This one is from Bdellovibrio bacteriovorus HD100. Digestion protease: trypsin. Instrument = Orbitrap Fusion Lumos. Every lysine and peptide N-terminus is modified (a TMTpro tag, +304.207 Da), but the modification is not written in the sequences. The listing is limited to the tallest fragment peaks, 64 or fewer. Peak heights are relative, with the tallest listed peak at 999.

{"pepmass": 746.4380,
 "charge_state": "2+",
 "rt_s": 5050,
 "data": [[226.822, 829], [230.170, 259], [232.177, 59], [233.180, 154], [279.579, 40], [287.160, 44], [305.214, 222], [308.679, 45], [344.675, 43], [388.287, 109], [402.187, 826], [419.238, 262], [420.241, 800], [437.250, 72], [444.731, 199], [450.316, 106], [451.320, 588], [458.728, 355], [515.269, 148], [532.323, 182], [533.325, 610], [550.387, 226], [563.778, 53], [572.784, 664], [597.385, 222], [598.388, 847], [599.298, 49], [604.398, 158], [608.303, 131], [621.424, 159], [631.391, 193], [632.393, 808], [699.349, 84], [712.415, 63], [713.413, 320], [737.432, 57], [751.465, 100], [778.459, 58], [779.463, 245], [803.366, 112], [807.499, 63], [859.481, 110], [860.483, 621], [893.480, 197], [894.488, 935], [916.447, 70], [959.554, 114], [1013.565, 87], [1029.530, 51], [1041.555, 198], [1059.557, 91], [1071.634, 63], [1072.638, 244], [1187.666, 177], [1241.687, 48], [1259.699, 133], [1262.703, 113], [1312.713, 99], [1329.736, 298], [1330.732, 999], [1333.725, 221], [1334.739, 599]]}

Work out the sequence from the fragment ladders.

Precursor m/z 746.4380, charge 2+, neutral mass 1490.861 Da.

y-ion ladder, read starting at the C-terminus, from H2O plus a proton (19.018):
y1 451.320: +432.302 = K(+304.21)
y2 598.388: +147.068 = F
y3 713.413: +115.025 = D
y4 860.483: +147.070 = F
y5 959.554: +99.071 = V
y6 1072.638: +113.084 = L/I
Last y -> MH+ (whole peptide): 419.23 = D with the terminal +304.21

The b series goes from the N-terminus, and its starting value is a proton (1.007):
b1 420.241: +419.234 = D with the terminal +304.21
b2 533.325: +113.084 = L/I
b3 632.393: +99.068 = V
b4 779.463: +147.070 = F
b5 894.488: +115.025 = D
b6 1041.555: +147.067 = F
What is left from the last b ion to MH+ less water: 432.30 = K(+304.21)

This spectrum was matched to DLVFDFK, which has a computed mass of 1490.863 Da. The ladders do not distinguish L from I.

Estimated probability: 0.99
Peak annotations:
305.214	intact tag
420.241	b1
451.320	y1
533.325	b2
598.388	y2
604.398	a3
632.393	b3
713.413	y3
737.432	precursor-H2O 2+
751.465	a4
779.463	b4
860.483	y4
894.488	b5
959.554	y5
1013.565	a6
1041.555	b6
1072.638	y6